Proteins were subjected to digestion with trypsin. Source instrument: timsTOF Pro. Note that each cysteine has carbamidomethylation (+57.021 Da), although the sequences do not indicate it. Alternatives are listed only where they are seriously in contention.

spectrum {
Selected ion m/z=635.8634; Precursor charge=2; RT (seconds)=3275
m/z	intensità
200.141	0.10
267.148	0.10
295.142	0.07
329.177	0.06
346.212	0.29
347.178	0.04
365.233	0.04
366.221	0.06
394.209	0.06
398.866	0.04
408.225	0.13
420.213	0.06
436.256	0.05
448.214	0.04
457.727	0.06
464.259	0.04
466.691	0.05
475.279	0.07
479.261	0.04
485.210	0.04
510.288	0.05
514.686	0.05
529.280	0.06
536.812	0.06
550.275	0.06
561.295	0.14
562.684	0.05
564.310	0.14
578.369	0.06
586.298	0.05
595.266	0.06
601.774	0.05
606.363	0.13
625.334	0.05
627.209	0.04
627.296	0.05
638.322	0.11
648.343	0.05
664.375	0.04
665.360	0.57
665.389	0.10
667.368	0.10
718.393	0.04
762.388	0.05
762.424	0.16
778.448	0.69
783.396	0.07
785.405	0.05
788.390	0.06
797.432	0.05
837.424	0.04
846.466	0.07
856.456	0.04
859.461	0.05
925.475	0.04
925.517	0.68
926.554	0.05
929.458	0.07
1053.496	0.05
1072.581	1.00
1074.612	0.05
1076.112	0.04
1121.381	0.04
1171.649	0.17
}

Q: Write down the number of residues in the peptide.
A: Length: 11 residues.

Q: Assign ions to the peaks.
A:
ion	m/z
y4	436.256
y5 +Q	564.310
y6 +T	665.360
y7 +L	778.448
y8 +F	925.517
y9 +F	1072.581
y10 +V	1171.649
b3 +VVF	346.212
b5 +FL	606.363
y6-NH3	648.343
a5	578.369
int FF-CO	267.148
int FF	295.142
int VFF	394.209
int FFL	408.225

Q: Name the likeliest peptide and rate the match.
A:
1) VVFFLTQAFAK, firm